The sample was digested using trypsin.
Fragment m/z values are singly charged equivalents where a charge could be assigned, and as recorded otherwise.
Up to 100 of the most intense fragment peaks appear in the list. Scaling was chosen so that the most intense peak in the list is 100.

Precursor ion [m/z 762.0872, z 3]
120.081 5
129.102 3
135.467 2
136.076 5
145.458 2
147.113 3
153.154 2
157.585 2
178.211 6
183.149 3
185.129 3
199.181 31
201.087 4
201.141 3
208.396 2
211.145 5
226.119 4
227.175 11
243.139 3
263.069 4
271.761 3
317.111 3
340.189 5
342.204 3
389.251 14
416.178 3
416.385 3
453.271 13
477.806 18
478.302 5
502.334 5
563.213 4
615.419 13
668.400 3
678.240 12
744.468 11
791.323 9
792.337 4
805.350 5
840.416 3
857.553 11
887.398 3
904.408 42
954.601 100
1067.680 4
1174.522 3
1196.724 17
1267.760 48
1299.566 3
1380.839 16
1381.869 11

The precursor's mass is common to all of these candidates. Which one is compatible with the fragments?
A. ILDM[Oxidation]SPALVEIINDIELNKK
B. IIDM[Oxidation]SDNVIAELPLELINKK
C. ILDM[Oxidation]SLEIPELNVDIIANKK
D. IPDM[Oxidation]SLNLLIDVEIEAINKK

B = IIDM[Oxidation]SDNVIAELPLELINKK.

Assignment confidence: 0.99
Assignments: 129.102 y1-H2O; 147.113 y1; 183.149 int LP-CO; 185.129 int IA; 199.181 a2; 201.087 int AE; 211.145 int LP; 227.175 b2; 263.069 int DM[Oxidation]; 317.111 int SDN; 340.189 int ELP; 342.204 b3; 389.251 y3; 416.178 int SDNV; 453.271 int ELPL; 477.806 y8(2+); 502.334 y4; 615.419 y5; 744.468 y6; 805.350 b7; 857.553 y7; 904.408 b8; 954.601 y8; 1067.680 y9; 1196.724 y10; 1267.760 y11; 1380.839 y12